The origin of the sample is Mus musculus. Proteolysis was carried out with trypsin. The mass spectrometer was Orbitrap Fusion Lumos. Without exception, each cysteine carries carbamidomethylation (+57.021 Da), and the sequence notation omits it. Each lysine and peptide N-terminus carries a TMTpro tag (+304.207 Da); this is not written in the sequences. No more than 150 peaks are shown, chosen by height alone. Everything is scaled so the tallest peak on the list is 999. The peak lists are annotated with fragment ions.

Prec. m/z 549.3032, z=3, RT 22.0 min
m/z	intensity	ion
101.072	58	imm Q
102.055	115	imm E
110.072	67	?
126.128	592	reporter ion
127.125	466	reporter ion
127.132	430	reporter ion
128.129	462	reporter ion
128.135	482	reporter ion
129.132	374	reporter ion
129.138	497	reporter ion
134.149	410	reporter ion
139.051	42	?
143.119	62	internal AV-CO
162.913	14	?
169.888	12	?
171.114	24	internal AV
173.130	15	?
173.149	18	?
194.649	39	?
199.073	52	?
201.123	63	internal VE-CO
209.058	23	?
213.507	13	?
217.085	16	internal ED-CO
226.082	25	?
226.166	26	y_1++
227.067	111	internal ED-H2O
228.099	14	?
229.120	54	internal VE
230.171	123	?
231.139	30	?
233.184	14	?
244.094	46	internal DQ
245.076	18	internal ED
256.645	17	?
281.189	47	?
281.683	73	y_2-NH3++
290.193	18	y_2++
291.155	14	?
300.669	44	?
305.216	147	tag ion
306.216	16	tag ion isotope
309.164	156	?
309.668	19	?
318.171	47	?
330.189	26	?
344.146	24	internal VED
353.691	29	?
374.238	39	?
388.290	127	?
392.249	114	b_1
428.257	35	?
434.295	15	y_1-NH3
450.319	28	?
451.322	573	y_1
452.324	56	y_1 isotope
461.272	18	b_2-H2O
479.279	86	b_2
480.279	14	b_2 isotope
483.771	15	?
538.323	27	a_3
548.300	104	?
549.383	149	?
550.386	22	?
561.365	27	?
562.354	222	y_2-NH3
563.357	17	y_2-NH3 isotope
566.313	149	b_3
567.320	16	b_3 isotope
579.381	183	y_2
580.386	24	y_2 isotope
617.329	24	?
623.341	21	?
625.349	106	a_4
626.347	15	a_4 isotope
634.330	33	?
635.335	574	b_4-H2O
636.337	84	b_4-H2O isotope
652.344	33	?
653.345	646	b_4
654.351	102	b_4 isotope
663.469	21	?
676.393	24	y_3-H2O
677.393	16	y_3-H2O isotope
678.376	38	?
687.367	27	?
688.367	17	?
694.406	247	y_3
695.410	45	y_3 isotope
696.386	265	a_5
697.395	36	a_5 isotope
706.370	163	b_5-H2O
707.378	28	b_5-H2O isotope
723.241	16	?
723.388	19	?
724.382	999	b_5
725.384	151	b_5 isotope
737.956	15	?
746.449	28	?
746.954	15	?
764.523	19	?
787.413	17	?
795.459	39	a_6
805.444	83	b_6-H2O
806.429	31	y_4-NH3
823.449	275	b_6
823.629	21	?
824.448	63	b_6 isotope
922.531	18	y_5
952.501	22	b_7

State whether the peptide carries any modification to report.
Modifications to report: none.

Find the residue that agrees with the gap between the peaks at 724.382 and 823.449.
Gap of 99.067 observed, consistent with residue mass 99.068 for valine (V).

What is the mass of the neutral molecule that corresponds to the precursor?
Neutral mass = 3 × (m/z − 1.00728) = 1644.888 Da.

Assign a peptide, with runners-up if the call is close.
SSSSAVEDQK 99%

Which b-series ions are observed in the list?
b1, b2, b3, b4, b5, b6 and b7.

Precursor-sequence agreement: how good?
The computed m/z is 549.3011; the error is therefore +3.8 ppm.